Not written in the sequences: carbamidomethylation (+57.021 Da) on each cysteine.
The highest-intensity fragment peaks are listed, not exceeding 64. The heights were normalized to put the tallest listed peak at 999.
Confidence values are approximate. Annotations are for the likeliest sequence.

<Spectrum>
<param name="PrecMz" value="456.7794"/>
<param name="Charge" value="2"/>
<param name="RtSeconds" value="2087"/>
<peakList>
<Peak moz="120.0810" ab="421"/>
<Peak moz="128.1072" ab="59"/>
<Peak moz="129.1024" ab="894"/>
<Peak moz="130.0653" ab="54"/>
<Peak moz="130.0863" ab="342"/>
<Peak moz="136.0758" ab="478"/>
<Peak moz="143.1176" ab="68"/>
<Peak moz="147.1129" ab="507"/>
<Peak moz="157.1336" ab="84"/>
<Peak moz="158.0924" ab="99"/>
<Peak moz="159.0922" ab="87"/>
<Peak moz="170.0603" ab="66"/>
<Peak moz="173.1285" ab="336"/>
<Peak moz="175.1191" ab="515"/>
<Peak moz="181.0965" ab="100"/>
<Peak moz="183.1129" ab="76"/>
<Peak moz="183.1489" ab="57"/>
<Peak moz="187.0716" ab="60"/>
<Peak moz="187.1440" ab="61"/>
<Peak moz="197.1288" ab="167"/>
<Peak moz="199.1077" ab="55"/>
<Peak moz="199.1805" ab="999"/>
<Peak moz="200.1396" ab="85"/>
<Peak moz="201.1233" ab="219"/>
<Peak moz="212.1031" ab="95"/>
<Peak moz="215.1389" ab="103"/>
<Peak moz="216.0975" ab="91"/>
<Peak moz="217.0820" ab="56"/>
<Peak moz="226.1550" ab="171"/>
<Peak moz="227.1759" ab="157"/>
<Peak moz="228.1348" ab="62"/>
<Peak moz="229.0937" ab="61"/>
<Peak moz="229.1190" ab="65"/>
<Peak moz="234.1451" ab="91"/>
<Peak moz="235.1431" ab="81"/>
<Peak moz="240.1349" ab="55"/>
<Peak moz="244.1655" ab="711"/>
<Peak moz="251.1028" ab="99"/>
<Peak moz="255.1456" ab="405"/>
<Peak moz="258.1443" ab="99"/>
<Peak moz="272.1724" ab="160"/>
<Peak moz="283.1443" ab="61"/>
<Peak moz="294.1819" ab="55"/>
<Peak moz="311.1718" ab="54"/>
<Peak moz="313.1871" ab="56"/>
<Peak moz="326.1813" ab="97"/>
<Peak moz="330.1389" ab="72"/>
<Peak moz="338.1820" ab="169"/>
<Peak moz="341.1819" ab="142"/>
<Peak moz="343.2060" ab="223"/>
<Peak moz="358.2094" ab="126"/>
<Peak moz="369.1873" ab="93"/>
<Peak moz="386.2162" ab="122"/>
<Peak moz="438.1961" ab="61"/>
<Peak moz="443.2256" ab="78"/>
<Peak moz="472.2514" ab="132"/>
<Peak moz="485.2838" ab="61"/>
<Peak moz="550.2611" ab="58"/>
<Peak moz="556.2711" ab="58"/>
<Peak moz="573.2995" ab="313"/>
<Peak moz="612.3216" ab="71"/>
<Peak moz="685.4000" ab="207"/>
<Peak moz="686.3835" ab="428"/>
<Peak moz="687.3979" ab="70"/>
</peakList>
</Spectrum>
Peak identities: 147.1129 = y1 +K | 244.1655 = y2 +P | 358.2094 = y3 +N | 472.2514 = y4 +N | 573.2995 = y5 +T | 686.3835 = y6 +I | 227.1759 = b2 +LI | 129.1024 = y1-H2O | 130.0863 = y1-NH3 | 226.1550 = y2-H2O | 341.1819 = y3-NH3 | 556.2711 = y5-NH3 | 199.1805 = a2 | 330.1389 = int. TNN | 443.2256 = int. ITNN
Peptide candidates:
* LIITNNPK, almost certain
Mass error: +0.3 ppm; Intensity explained: 46%; Bond coverage: 6 of 7; Protein: GrdX protein (TDE_1258, Q73N97); Neutral mass: 911.544 Da; Order not fixed by the main ion series: none

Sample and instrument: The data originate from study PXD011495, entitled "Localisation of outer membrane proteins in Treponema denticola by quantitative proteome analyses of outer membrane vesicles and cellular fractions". The sample originates from Treponema denticola ATCC 35405. Sample details: strain: ATCC 35405. Proteins were digested with trypsin. Acquisition instrument: Q Exactive.